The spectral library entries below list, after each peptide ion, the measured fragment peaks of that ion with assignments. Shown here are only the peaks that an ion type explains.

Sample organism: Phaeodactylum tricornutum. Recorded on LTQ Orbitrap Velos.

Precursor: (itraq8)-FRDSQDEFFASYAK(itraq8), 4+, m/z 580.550
102.055 3 [imm. E]
136.076 75 [imm. Y]
223.108 14 [int SY-CO]
235.108 3 [int YA]
251.103 3 [int SY]
261.679 3 [y2^2]
305.216 3 [intact tag]
392.146 2 [int DEF]
451.314 54 [y1]
452.280 4 [b1]
522.352 50 [y2]
527.265 36 [b6^2]
591.786 89 [b7^2]
665.321 100 [b8^2]
685.416 12 [y3]
738.855 47 [b9^2]
772.445 11 [y4]
774.373 26 [b10^2]
808.884 35 [b11-H2O^2]
817.890 11 [b11^2]
843.488 4 [y5]
1053.518 3 [b6]
1154.578 3 [a7]
1182.569 9 [b7]
1301.638 2 [a8]
1329.640 11 [b8]
How sure: very high

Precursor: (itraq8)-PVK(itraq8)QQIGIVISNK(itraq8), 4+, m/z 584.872
185.165 8 [int IV-CO]
201.123 3 [int IS]
202.082 3 [int SN]
213.160 4 [int IV]
257.126 3 [int QQ]
305.215 9 [intact tag]
451.315 21 [y1]
467.318 24 [b3^2]
501.331 4 [b2]
531.346 16 [b4^2]
548.333 3 [y2-NH3]
561.365 3 [int K(itraq8)Q]
565.358 23 [y2]
595.376 33 [b5^2]
634.378 3 [y3-H2O]
635.361 6 [y3-NH3]
651.919 19 [b6^2]
652.389 59 [y3]
680.430 100 [b7^2]
736.972 61 [b8^2]
748.451 3 [y4-NH3]
765.475 24 [y4]
786.506 36 [b9^2]
864.544 8 [y5]
1034.652 4 [y7]
1168.730 4 [p^2]
How sure: very high